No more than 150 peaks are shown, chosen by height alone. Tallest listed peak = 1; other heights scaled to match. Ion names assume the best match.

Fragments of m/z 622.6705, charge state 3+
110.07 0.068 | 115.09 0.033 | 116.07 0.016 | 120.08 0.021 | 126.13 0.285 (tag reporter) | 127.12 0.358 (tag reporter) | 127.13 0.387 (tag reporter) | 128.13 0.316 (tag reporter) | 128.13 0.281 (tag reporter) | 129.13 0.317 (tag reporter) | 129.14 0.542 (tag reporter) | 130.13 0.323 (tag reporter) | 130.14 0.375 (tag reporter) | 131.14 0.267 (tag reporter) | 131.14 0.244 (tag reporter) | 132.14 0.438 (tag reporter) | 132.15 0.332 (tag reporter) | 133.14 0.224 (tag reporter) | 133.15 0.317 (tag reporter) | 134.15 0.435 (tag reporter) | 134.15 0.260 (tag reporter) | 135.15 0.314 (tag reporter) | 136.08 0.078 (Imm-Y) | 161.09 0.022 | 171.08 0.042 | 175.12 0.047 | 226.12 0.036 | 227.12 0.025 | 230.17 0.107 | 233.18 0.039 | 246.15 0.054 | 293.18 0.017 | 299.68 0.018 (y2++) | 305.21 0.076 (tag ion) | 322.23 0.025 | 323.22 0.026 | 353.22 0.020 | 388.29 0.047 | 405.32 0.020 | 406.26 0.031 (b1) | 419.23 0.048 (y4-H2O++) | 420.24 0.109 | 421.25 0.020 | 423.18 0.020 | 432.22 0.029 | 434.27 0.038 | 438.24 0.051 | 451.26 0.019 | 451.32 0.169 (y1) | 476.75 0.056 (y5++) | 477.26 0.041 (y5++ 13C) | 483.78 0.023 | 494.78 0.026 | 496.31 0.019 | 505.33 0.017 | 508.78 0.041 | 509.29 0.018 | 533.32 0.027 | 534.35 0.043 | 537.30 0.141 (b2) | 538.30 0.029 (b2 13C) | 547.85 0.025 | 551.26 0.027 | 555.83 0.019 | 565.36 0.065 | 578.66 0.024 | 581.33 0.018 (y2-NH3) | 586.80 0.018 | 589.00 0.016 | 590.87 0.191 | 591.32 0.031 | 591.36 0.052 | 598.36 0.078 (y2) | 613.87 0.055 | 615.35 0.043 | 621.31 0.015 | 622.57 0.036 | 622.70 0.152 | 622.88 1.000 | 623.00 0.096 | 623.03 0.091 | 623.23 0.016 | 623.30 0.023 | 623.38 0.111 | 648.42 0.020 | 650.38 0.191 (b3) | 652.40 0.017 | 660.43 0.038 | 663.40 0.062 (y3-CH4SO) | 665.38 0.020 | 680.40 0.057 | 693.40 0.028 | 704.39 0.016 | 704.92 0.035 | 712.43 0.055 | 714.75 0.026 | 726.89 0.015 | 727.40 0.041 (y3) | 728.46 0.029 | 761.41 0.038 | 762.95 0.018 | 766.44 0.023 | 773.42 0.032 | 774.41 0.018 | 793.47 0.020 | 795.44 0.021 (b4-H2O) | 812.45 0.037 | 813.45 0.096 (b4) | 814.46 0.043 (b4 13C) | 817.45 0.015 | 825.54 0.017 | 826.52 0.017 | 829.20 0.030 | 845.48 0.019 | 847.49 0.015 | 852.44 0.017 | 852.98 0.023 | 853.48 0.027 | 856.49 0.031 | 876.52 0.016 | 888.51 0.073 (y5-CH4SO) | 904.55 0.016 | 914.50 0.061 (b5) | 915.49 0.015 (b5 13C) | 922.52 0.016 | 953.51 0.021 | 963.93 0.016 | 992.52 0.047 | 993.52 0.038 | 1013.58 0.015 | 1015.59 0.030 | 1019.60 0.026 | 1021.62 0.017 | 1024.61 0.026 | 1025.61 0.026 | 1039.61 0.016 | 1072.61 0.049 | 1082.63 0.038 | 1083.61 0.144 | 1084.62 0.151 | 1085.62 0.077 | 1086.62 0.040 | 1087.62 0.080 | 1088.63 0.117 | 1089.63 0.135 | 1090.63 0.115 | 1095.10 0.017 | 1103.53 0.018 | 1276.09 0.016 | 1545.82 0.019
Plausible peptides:
  (+304.21)-TMLYTPQEM(+15.99)K(+304.21), 99%
Calculated monoisotopic mass: 1864.9924 Da
Share of listed intensity explained: 58%
Bond coverage: 8 of 9
Protein match: RuvB-like 1 (RUVBL1, Q9Y265)
Location: 363-372
Taxon: Homo sapiens
Neutral mass: 1864.990 Da

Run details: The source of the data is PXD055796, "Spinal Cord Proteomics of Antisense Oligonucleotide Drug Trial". The analysed material came from Homo sapiens. The sample: run type: fraction series; material: spinal cord tissue; extract: high-pH reversed-phase peptide fraction; fraction: 05. enzyme=trypsin. MS2 spectra: HCD, acquired on Orbitrap Astral.